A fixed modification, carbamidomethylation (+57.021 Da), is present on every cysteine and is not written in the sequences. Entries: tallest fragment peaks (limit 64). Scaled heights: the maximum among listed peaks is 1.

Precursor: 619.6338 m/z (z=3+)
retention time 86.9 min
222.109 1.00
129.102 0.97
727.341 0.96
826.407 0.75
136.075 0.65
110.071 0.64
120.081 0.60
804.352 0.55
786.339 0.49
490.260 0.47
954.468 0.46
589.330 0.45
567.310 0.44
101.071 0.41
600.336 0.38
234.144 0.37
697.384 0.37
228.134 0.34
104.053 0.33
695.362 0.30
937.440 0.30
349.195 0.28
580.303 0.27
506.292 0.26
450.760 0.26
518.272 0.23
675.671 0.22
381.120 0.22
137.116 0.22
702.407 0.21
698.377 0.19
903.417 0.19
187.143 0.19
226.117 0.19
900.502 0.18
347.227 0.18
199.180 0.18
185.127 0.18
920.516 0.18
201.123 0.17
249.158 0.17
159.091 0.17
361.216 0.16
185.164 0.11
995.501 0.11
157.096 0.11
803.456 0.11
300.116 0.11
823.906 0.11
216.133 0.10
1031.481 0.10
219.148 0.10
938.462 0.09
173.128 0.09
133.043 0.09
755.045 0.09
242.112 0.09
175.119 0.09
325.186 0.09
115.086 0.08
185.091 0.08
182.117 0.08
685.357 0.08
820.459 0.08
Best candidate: ASKPSDMSVQVCGYISK [highly likely, 90%]
Mods: only the fixed ones | Molecular formula: C78H129N21O27S2 | Precursor mass error: -0.7 ppm | Intensity explained: 43%
Matched peaks:
immonium Q	101.071
immonium M	104.053
y1-H2O	129.102
immonium C(cam)	133.043
immonium Y	136.075
y2-H2O	216.133
y2	234.144
int(PSD)	300.116
y3	347.227
int(CGY)	381.120
y5	567.310
y6	727.341
b8-H2O	786.339
b8	804.352
y7	826.407
b9	903.417
y8-NH3	937.440
y8	954.468
b10	1031.481

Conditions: Source species: Homo sapiens. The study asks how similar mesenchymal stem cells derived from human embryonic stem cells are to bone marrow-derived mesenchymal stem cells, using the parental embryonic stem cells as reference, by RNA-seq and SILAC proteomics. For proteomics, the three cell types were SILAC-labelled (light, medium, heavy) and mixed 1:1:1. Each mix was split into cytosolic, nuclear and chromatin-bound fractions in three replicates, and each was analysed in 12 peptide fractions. Conditions of this sample: material: cultured cells; method: SILAC triplex (light, medium, heavy), Q Exactive HCD DDA; mixed cell types: embryonic stem cells, embryonic stem cell-derived MSC, bone marrow-derived MSC; extract: nuclear protein fraction; fraction: 12. Digestion of the proteins employed trypsin. Precursors were fragmented using HCD.